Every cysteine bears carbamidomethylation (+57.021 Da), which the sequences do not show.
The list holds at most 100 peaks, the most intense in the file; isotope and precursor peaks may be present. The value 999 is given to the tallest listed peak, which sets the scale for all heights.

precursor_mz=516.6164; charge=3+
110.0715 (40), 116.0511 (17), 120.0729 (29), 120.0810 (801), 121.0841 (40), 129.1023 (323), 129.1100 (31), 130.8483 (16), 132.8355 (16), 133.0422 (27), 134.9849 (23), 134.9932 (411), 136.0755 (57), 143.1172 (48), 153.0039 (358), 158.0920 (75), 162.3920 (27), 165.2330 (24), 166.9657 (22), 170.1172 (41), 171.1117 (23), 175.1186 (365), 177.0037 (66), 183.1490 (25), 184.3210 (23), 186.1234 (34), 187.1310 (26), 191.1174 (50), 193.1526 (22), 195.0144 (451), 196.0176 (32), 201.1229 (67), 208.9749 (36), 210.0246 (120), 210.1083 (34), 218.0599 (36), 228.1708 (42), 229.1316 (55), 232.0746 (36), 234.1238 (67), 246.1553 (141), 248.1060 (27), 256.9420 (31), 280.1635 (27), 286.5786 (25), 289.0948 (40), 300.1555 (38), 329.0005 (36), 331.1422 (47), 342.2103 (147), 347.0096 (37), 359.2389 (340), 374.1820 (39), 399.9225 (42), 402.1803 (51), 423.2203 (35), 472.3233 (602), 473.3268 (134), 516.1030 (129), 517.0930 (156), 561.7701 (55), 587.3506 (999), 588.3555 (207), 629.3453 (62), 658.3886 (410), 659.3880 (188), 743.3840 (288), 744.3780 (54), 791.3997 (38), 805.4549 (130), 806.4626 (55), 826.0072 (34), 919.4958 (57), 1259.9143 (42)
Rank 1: VKACGLNFADLLAR
Posterior probability: 99%
Molecular formula: C68H114N20O19S | Theoretical neutral mass: 1546.8290 Da | Precursor mass error: -1.0 ppm | Intensity explained: 62% | Bonds covered: 9 of 13 | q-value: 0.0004 | Observed mass: 1546.827 Da | Order not shown by the fragments: V1-K2, A3-L6
Assigned peaks:
175.12  y1
246.16  y2
359.24  y3
472.32  y4
587.35  y5
658.39  y6
805.45  y7
919.50  y8
228.17  b2
629.35  b6
743.38  b7
158.09  y1-NH3
229.13  y2-NH3
342.21  y3-NH3
143.12  internal-GL-CO
171.11  internal-GL
218.06  internal-CG
232.07  internal-AC
289.09  internal-ACG
300.16  internal-ADL
331.14  internal-CGL
402.18  internal-ACGL
120.08  F immonium
133.04  C(cam) immonium
121.08  F immonium M+1
473.33  y4 M+1
588.36  y5 M+1
659.39  y6 M+1
806.46  y7 M+1

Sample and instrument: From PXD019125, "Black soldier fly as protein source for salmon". Organism: Salmo salar. Experimental condition: material: skin mucus; time: 7 weeks of feeding. The protease here was trypsin. Fragmentation by HCD; spectra measured on Q Exactive.